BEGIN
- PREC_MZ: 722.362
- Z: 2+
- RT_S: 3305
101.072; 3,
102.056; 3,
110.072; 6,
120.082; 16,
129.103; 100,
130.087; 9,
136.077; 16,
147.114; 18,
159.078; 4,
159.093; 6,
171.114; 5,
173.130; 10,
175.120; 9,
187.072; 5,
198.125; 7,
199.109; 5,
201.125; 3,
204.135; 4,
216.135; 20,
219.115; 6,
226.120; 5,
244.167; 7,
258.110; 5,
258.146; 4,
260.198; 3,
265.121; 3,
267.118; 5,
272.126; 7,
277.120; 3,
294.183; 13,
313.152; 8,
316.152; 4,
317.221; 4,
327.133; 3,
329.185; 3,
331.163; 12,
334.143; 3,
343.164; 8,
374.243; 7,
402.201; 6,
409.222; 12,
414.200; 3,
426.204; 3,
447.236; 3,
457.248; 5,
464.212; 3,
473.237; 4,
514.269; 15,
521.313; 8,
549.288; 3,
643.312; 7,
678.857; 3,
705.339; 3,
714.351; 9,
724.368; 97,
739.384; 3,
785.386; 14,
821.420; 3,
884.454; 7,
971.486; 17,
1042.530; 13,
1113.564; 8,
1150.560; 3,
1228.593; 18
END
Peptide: SKDAASVAAEGYFK, near certain, 99%
Modified residues: none; Calculated monoisotopic mass: 1442.7042 Da; Cleavages seen: 12 of 13; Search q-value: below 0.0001; Source protein: Sterol 24-C-methyltransferase (ERG6, O74198); Position in protein: 38-51; Observed mass: 1442.709 Da
Fragment assignments: y1-H2O (129.103), b2 (216.135), y12 (1228.593), y1 (147.114), y9 (971.486), imm F (120.082), imm Y (136.077), y4 (514.269), y7 (785.386), y2 (294.183), y10 (1042.530), b3 (331.163), y1-NH3 (130.087), y6 (714.351), b3-H2O (313.152), y11 (1113.564), AAE internal (272.126), y5 (643.312), y8 (884.454), b2-H2O (198.125), b4 (402.201), y3 (457.248), DAA internal (258.110), b2-NH3 (199.109), b5 (473.237), ASV internal (258.146), imm E (102.056), AASV internal (329.185)

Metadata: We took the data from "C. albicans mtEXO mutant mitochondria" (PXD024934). The sample analysed here came from Candida albicans. Experimental condition: material: isolated mitochondria; extract: FASP trypsin digest. Protein digestion was performed with trypsin. Acquisition details: instrument LTQ Orbitrap Elite, fragmentation HCD.